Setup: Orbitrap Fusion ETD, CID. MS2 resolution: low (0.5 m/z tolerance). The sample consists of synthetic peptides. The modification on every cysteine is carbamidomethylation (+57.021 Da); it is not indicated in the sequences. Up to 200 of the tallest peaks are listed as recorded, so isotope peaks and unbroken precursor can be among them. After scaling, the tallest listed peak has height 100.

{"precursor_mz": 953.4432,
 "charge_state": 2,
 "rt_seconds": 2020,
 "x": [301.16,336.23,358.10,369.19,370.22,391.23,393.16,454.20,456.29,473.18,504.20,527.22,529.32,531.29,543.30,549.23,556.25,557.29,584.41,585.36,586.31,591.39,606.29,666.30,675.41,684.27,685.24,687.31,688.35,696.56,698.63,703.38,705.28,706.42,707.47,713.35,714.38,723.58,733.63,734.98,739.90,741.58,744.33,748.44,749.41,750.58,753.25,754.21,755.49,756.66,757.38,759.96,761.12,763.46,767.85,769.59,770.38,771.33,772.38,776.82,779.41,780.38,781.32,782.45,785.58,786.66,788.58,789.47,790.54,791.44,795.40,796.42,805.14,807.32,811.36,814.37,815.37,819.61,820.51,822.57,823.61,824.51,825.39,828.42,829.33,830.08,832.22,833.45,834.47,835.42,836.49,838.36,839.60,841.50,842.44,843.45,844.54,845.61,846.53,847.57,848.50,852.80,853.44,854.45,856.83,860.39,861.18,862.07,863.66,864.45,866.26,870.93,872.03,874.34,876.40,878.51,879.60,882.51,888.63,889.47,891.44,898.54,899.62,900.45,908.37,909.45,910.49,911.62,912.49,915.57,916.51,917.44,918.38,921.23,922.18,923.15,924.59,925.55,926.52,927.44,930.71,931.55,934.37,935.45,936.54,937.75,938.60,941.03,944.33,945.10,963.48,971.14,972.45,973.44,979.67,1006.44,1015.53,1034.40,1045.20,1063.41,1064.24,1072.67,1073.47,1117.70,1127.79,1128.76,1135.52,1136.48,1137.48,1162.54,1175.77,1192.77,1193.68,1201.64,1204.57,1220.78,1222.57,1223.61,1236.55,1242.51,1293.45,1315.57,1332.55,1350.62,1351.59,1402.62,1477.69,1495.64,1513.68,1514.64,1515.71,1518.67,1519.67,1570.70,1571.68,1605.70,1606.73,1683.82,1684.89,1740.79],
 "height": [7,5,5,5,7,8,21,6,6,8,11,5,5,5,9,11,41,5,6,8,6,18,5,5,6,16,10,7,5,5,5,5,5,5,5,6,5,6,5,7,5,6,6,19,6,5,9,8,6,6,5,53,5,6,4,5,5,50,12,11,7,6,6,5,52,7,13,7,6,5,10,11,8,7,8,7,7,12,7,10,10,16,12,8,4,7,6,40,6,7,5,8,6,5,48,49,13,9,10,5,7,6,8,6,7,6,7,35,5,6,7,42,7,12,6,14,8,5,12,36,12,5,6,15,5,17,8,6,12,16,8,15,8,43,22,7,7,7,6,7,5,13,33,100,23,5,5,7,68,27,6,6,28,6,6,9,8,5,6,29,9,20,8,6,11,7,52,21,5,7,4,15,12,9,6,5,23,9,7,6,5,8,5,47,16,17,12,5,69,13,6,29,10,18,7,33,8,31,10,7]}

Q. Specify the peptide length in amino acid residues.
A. 18 amino acid residues.

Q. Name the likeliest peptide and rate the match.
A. GTTGAPKMVEYSQYGLGM[Oxidation]
Estimated probability: 99%

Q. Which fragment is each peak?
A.
y3	336.23
b5-H2O	370.22
y4	393.16
y5	556.25
y5+i	557.29
a7	585.36
y6-H2O	666.30
y6	684.27
b8	744.33
y13²⁺	759.96
y7	771.33
y7+i	772.38
y14²⁺	795.40
b16²⁺	842.44
b9	843.45
b9+i	844.54
b17²⁺	870.93
y16²⁺	874.34
y8-NH3	917.44
y8-NH3+i	918.38
y8	934.37
p-H2O²⁺	944.33
b10	972.45
b10+i	973.44
y9	1063.41
y9+i	1064.24
b11	1135.52
b11+i	1136.48
y10	1162.54
b12-H2O	1204.57
b12	1222.57
b12+i	1223.61
y11	1293.45
b13-H2O	1332.55
b13	1350.62
b13+i	1351.59
b14-H2O	1495.64
b14	1513.68
b14+i	1514.64
y13	1518.67
y13+i	1519.67
b15	1570.70
b16	1683.82
b16+i	1684.89
b17	1740.79